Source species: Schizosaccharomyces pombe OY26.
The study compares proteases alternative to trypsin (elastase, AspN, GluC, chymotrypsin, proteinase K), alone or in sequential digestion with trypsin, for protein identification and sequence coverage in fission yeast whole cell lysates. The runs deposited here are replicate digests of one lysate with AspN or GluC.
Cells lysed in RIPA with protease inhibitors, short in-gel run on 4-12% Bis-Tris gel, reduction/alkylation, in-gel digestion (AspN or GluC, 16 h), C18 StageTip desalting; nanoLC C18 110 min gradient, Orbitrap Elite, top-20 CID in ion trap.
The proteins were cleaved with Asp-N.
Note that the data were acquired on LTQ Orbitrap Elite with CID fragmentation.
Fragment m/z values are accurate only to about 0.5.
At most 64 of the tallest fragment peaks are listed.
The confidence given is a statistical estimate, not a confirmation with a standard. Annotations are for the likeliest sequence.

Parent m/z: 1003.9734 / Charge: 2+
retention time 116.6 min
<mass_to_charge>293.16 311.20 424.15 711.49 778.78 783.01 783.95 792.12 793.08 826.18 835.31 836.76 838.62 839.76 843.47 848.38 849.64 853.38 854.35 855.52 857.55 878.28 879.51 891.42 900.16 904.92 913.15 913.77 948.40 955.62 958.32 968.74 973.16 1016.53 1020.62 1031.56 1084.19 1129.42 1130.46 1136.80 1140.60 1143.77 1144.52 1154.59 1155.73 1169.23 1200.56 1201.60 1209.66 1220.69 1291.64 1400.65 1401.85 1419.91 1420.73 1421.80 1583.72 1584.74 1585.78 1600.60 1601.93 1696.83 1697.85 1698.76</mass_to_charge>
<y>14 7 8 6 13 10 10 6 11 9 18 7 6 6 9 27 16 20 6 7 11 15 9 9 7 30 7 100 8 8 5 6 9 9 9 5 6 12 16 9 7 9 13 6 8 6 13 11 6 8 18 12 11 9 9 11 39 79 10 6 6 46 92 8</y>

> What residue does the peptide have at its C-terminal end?
Residue: tyrosine (Y).

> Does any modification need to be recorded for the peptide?
Modifications to report: none.

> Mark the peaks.
  311.20 y_2
  424.15 y_3
  853.38 y_6
  1016.53 y_7
  1129.42 y_8
  1200.56 y_9
  1400.65 y_11
  878.28 b_8
  1154.59 b_10
  1291.64 b_11
  1420.73 b_12
  1583.72 b_13
  1696.83 b_14
  913.77 b_15^2+
  293.16 y_2-H2O
  835.31 y_6-H2O
  854.35 y_6 M+1
  1201.60 y_9 M+1
  1401.85 y_11 M+1

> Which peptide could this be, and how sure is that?
DYQSLSLALYHEYIEY
Certainty: 0.99

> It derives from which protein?
Protein rds1 (rds1, P53693), residues 78 to 93.

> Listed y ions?
y2, y3, y6, y7, y8, y9 and y11.

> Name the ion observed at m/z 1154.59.
The peak at m/z 1154.59 belongs to b_10, i.e. the first 10 residues (DYQSLSLALY), charge 1+.

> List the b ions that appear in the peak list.
b8, b10, b11, b12, b13, b14 and b15.